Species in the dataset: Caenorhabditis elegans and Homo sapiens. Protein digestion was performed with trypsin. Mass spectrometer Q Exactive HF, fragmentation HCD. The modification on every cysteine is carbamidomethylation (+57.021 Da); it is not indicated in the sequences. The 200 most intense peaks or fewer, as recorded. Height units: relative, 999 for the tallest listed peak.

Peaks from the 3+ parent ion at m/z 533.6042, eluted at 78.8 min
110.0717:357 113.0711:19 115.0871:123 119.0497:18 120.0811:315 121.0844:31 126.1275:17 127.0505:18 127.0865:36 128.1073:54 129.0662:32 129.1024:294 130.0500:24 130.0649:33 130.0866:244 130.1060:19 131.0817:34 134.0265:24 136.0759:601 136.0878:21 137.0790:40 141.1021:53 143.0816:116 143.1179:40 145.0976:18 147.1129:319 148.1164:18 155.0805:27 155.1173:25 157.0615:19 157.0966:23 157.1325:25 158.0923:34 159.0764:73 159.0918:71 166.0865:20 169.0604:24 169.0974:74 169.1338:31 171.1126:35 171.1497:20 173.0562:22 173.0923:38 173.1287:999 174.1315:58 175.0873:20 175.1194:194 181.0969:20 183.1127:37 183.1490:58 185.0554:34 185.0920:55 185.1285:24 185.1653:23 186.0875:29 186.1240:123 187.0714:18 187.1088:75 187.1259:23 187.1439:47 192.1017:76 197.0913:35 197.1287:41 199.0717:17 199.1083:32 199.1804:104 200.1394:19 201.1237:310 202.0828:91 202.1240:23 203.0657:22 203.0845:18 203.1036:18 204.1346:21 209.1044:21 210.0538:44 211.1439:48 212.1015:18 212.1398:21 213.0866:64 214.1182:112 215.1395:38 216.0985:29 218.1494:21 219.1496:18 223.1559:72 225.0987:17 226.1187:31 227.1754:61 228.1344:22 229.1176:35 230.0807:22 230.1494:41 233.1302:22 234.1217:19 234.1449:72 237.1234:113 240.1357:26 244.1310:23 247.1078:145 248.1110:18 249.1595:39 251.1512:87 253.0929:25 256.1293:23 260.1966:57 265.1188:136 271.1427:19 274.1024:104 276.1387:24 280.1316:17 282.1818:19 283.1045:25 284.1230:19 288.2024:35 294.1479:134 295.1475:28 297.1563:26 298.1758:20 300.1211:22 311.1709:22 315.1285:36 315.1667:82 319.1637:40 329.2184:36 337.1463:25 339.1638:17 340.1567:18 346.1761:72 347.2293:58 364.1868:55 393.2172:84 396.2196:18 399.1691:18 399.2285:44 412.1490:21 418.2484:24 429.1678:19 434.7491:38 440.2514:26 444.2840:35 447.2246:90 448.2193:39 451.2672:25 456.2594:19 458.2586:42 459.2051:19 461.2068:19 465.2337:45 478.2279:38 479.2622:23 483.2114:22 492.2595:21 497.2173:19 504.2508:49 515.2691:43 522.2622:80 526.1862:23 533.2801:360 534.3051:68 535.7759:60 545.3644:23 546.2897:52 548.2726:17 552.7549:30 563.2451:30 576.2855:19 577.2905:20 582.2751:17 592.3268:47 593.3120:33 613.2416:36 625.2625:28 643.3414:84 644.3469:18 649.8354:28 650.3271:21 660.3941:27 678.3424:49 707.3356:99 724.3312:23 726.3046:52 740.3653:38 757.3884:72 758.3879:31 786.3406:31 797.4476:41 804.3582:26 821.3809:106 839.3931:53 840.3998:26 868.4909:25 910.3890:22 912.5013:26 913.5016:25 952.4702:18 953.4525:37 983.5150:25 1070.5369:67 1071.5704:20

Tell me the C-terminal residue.
Lysine, i.e. K.

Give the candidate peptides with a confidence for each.
AATGDLSDAHDVVSLK (prob. 0.98)

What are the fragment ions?
  110.0717 immonium H
  115.0871 a2
  129.1024 y1-H2O
  130.0866 y1-NH3
  143.0816 b2
  147.1129 y1
  148.1164 y1 iso1
  215.1395 y4-NH3²⁺
  226.1187 b3-H2O
  244.1310 b3
  260.1966 y2
  329.2184 y3-H2O
  347.2293 y3
  399.2285 y7²⁺
  434.7491 y8²⁺
  461.2068 b10-H2O²⁺
  492.2595 y9²⁺
  535.7759 y10²⁺
  545.3644 y5
  592.3268 y11²⁺
  649.8354 y12²⁺
  660.3941 y6
  678.3424 y13²⁺
  797.4476 y7
  868.4909 y8
  983.5150 y9
  1070.5369 y10
Probably mixed in: SLYTVNVNGQEVM[Oxidation]K, charge 3, m/z 533.27; its peaks: b2 201.1237, y2 294.1479, b3 364.1868, y3 393.2172, b4 465.2337, y4 522.2622, y6 707.3356, y7 821.3809